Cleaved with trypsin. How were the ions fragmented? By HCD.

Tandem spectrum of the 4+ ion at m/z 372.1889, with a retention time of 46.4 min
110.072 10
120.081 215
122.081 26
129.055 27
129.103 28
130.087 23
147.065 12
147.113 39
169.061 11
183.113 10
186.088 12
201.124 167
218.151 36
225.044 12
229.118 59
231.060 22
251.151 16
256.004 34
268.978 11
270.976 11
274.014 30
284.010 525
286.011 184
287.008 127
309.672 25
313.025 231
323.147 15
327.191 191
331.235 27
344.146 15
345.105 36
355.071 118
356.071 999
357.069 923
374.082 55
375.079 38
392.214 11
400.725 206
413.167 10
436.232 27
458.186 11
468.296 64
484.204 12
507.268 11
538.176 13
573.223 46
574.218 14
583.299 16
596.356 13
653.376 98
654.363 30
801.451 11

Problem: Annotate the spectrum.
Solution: 147.113 (y(1) +K), 218.151 (y(2) +A), 331.235 (y(3) +L), 468.296 (y(4) +H), 596.356 (y(5) +Q), 653.376 (y(6) +G), 327.191 (y(6) 2+), 400.725 (y(7) 2+ +F), 229.118 (b(2) +DL), 344.146 (b(3) +D), 573.223 (b(5) +DN), 129.103 (y(1)-H2O), 130.087 (y(1)-NH3), 392.214 (y(7)-NH3 2+), 201.124 (a(2)), 323.147 (int GQH), 345.105 (int DDN), 436.232 (int GQHL), 110.072 (Imm-H), 120.081 (Imm-F)

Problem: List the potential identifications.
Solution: DLDDNLFGQHLAK, 0.99

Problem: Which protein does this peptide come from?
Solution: Torsin-1A (TOR1A, O14656), residues 64 to 76.

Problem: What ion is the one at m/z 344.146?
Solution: The peak at m/z 344.146 belongs to b(3), i.e. the first 3 residues (DLD), charge 1+.

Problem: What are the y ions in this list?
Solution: y1, y2, y3, y4, y5, y6 and y7.